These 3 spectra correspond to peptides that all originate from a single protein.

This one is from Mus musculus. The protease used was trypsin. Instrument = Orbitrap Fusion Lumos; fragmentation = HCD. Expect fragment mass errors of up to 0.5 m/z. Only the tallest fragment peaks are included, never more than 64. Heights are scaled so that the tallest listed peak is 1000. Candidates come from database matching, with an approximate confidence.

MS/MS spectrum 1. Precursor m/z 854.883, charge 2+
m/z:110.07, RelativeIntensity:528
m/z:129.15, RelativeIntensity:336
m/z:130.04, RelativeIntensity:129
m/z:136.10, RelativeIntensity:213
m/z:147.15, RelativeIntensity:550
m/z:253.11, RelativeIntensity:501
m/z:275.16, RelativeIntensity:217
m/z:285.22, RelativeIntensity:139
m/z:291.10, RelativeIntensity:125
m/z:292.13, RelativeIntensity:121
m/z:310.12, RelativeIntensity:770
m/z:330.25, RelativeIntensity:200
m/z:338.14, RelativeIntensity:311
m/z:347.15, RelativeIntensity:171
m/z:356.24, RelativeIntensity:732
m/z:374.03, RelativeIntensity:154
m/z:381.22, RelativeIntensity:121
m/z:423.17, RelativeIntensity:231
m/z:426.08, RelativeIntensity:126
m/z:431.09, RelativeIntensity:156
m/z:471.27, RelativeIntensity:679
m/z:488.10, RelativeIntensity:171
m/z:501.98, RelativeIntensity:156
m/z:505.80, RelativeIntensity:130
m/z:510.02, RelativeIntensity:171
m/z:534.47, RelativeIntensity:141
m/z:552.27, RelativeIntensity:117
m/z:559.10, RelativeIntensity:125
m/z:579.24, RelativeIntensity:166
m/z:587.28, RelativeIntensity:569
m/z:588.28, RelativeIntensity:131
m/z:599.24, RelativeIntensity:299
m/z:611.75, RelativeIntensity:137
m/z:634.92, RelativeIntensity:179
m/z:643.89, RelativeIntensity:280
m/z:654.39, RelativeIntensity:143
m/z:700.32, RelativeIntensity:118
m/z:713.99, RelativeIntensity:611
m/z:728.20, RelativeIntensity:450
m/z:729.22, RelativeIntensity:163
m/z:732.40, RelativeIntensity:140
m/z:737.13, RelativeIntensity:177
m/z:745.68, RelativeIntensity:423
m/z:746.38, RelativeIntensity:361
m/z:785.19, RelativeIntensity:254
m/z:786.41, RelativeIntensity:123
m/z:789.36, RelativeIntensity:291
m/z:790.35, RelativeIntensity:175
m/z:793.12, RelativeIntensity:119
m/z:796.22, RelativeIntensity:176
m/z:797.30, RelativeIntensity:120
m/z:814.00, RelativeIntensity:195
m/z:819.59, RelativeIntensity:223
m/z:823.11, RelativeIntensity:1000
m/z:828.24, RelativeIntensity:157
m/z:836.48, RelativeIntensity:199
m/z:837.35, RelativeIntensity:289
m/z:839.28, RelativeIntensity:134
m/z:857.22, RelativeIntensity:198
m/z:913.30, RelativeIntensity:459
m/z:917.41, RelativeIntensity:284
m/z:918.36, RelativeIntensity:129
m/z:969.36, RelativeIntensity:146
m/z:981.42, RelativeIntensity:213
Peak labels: y1 147.15, y2 310.12, y3 423.17, y4 552.27, y6 796.22, y9 981.42, y13++ 745.68, b3 356.24, b4 471.27, b5 599.24, b6 728.20, b7 785.19, b9 913.30, y1-H2O 129.15, b3-H2O 338.14, b8-NH3 839.28, a6 or b13++ 700.32, immonium H 110.07, immonium Y 136.10, b6 13C 729.22
Call: AFHDQEGAGPM[Oxidation]EIYK
Estimated probability: 99%

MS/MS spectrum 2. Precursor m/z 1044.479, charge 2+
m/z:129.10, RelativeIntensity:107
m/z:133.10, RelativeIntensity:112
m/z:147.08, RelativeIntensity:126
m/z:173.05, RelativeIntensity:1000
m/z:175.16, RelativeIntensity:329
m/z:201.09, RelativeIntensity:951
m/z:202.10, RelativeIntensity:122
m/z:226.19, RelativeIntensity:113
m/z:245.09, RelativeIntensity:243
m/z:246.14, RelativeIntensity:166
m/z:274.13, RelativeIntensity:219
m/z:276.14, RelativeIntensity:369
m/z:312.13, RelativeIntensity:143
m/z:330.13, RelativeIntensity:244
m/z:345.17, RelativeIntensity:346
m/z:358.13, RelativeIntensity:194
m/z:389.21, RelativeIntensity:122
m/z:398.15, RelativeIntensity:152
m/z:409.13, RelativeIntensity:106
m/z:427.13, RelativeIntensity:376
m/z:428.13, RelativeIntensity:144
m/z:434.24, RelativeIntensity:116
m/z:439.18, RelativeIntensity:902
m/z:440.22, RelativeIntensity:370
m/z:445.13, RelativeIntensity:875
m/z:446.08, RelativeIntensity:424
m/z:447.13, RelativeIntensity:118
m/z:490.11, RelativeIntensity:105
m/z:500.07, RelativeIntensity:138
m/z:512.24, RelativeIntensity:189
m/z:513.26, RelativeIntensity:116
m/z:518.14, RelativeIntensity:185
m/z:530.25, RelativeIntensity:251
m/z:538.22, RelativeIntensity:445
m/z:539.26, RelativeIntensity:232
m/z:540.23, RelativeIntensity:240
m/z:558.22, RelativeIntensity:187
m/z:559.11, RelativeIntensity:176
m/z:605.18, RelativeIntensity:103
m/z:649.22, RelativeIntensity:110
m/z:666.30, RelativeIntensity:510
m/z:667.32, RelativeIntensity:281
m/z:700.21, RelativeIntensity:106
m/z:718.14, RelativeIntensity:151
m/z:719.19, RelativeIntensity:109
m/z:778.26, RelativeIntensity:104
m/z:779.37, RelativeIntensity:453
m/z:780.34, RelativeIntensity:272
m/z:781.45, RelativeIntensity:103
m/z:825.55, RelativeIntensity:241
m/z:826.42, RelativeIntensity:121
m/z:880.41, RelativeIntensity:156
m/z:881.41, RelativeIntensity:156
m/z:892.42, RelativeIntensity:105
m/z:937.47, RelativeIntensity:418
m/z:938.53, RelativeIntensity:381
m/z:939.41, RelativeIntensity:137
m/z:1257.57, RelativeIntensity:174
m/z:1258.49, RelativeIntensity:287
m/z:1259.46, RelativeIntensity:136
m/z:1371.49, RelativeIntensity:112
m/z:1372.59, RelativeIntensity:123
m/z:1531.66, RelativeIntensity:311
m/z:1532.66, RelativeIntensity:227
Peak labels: y1 175.16, y2 276.14, y3 439.18, y4 538.22, y5 666.30, y6 779.37, y7 880.41, y8 937.47, y10 1257.57, b2 201.09, b3 330.13, b4 445.13, b5 558.22, b6 718.14, y5-NH3 649.22, b3-H2O 312.13, b4-H2O 427.13, b5-H2O 540.23, b6-H2O 700.21, a2 173.05, a5 530.25, b4-H2O 13C 428.13, y3 13C 440.22, y5 13C 667.32, y6 13C 780.34
Call: SIEDIC[Carbamidomethyl]LC[Carbamidomethyl]C[Carbamidomethyl]GTLQVYTR
Estimated probability: 99%

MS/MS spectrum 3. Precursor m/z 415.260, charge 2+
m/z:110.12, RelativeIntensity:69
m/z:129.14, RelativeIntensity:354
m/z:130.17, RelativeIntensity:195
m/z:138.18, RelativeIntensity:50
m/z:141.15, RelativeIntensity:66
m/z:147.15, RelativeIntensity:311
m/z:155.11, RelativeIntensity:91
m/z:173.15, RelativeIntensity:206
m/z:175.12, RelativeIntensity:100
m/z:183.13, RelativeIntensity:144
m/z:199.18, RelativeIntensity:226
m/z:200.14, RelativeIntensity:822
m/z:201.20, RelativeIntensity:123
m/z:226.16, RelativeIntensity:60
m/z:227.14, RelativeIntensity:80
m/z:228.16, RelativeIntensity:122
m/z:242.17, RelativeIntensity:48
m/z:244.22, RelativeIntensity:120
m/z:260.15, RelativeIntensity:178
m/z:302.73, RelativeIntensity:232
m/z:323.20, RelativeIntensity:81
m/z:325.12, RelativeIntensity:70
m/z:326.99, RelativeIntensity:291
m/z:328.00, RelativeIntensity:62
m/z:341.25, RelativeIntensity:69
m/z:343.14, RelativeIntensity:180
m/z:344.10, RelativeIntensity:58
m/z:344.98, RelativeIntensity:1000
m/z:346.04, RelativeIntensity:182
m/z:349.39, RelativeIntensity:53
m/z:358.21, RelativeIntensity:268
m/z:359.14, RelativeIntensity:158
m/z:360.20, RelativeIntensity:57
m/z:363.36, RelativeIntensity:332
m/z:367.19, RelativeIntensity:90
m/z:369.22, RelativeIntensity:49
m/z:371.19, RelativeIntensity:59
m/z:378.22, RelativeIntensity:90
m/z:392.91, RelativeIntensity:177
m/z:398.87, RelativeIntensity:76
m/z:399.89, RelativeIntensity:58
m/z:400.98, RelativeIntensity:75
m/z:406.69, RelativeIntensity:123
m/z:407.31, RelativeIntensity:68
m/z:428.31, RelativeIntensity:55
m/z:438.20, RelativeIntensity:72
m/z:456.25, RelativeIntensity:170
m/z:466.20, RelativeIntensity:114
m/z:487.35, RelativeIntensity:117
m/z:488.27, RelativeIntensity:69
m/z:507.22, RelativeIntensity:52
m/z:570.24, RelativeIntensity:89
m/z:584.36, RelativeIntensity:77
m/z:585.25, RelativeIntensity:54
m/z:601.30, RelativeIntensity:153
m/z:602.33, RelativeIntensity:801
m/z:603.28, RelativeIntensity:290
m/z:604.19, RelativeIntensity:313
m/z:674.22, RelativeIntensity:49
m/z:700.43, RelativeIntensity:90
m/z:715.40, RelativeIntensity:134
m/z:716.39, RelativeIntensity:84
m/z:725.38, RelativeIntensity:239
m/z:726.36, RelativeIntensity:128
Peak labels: y1 147.15, y2 260.15, y4 487.35, y4++ 244.22, y5 602.33, y6 715.40, y6++ 358.21, b2 228.16, b3 343.14, b5 570.24, y1-H2O 129.14, y2-H2O 242.17, y3-H2O 341.25, y5-H2O 584.36, b3-H2O 325.12, a2 200.14, y5 13C 603.28
Call: NIDKVLK
Estimated probability: 99%

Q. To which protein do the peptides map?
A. DNA (cytosine-5)-methyltransferase 3-like (Dnmt3l, Q9CWR8).

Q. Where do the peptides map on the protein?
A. SIEDICLCCGTLQVYTR (82-98), AFHDQEGAGPMEIYK (200-214), NIDKVLK (232-238).

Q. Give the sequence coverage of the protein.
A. Of 421 residues, they cover 39 (9%).